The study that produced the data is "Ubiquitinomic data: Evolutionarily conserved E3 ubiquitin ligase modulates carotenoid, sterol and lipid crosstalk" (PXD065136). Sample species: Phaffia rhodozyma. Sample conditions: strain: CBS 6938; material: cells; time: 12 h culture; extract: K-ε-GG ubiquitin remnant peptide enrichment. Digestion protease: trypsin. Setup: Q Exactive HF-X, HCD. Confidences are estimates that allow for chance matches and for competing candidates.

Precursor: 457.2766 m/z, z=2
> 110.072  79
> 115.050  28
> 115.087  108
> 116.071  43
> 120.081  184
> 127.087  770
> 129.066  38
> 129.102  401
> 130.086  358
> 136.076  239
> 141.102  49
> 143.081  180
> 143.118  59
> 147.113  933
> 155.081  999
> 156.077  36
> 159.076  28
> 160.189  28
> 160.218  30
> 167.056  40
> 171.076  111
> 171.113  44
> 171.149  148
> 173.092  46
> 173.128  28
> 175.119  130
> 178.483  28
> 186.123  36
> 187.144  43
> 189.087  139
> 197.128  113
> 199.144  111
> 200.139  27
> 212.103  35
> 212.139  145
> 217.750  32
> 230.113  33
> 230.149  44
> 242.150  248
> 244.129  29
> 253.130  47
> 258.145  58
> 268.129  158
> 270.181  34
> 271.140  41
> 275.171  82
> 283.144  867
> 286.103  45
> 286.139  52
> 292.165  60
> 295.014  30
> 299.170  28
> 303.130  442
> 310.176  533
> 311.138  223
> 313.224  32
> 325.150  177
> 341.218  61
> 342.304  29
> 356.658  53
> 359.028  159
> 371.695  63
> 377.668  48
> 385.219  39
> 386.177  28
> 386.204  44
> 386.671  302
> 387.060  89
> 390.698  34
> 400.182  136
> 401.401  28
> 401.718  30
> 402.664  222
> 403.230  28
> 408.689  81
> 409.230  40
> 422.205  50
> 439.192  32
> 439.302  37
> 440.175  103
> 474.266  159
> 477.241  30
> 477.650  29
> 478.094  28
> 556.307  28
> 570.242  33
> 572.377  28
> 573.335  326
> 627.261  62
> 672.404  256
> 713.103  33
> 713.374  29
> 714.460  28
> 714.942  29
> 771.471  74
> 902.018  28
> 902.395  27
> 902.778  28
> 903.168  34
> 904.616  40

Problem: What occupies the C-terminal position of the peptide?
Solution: Lysine (K)

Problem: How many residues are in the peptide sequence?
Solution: Number of residues: 9.

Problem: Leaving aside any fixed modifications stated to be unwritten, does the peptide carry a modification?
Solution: No, there is none to report.

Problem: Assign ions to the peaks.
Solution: 147.113: y1+ +K, 275.171: y2+ +Q, 403.230: y3+ +Q, 474.266: y4+ +A, 573.335: y5+ +V, 672.404: y6+ +V, 771.471: y7+ +V, 143.081: b2+ +AA, 242.150: b3+ +V, 341.218: b4+ +V, 129.102: y1-H2O+, 130.086: y1-NH3+, 258.145: y2-NH3+, 385.219: y3-H2O+, 386.204: y3-NH3+, 556.307: y5-NH3+, 115.087: a2+, 313.224: a4+, 270.181: int. AVV, 299.170: int. VAQ

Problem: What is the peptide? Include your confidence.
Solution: AAVVVAQQK - 99%

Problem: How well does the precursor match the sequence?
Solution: The error is -0.7 ppm relative to the theoretical m/z of 457.2769.

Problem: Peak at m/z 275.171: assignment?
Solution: The signal at m/z 275.171 corresponds to y2+, namely the last 2 residues (QK), charge 1+.